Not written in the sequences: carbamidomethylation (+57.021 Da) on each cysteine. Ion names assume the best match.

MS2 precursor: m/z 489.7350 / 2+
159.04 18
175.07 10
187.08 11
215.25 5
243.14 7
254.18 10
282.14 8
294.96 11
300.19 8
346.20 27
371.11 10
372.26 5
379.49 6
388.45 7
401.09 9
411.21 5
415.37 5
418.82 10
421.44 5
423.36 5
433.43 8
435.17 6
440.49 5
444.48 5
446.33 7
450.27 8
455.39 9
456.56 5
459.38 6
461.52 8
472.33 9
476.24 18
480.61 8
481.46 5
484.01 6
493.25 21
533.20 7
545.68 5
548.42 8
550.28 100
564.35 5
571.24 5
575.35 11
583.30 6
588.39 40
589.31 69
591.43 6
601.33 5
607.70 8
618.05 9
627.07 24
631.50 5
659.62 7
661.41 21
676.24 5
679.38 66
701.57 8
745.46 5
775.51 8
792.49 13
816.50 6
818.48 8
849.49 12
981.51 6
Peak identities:
y(5): 550.28
y(6): 679.38
y(3): 346.20
y(6)-H2O: 661.41
y(4): 493.25
y(4)-NH3: 476.24
a(2): 159.04
y(7): 792.49
y(8): 849.49
b(2): 187.08
y(1): 175.07
b(3): 300.19
precursor-H2O²⁺: 480.61
b(3)-H2O: 282.14
y(5)-NH3: 533.20
b(4)-H2O: 411.21
Suggested sequence: EGLEGFGNR
Match confidence: 99%
Modifications: none
Chemical formula: C41H63N13O15
Mass error: -1.2 ppm
Share of listed intensity explained: 45%
Precursor neutral mass: 977.455 Da
Order not shown by the fragments: G7-N8

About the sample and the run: Conditions of this sample: run type: fraction series; organism: Candidatus Nanohaloarchaeum antarcticus with Halorubrum lacusprofundi (enrichment co-culture); material: cells (whole cell protein extract); extract: SDS-PAGE gel slice, in-gel trypsin digest; fraction: gel slice 95-175 kDa. Proteins were cut into peptides with trypsin. The instrument used was Orbitrap Fusion Lumos. Fragment masses are of low resolution, good to about 0.5 m/z.